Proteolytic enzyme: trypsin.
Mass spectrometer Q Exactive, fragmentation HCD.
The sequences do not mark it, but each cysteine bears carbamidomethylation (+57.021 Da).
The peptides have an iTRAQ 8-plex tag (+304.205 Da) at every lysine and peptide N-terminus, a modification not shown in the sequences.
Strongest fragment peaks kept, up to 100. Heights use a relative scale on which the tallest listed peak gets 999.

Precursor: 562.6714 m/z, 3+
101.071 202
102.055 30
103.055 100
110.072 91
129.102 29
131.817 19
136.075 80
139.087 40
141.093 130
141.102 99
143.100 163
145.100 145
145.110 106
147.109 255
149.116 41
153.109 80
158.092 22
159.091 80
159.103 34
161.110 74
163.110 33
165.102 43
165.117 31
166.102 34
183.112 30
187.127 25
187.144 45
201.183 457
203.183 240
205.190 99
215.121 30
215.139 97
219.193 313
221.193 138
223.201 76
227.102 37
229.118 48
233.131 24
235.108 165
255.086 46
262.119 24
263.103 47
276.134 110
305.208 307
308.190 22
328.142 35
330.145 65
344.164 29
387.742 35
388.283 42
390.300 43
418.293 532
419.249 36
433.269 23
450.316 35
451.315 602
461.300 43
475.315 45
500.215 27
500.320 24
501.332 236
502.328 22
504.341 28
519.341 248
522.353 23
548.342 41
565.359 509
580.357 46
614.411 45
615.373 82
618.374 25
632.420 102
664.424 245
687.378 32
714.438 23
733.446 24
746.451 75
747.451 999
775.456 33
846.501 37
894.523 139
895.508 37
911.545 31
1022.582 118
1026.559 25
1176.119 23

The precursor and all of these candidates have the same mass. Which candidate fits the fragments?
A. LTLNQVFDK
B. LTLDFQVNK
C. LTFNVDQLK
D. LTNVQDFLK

B, sequence LTLDFQVNK. Tally of matched b and y ions: 4 for A, 9 for B, 3 for C and 3 for D.

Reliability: almost certain
Annotated peaks: 451.32 -> y1, 565.36 -> y2, 664.42 -> y3, 418.29 -> b1, 519.34 -> b2, 632.42 -> b3, 747.45 -> b4, 894.52 -> b5, 1022.58 -> b6, 775.46 -> y4-NH3, 501.33 -> b2-H2O, 614.41 -> b3-H2O, 390.30 -> a1, 187.14 -> internal-TL-CO, 215.14 -> internal-TL, 229.12 -> internal-LD, 235.11 -> internal-DF-CO, 263.10 -> internal-DF, 276.13 -> internal-FQ, 101.07 -> immonium Q, 305.21 -> intact tag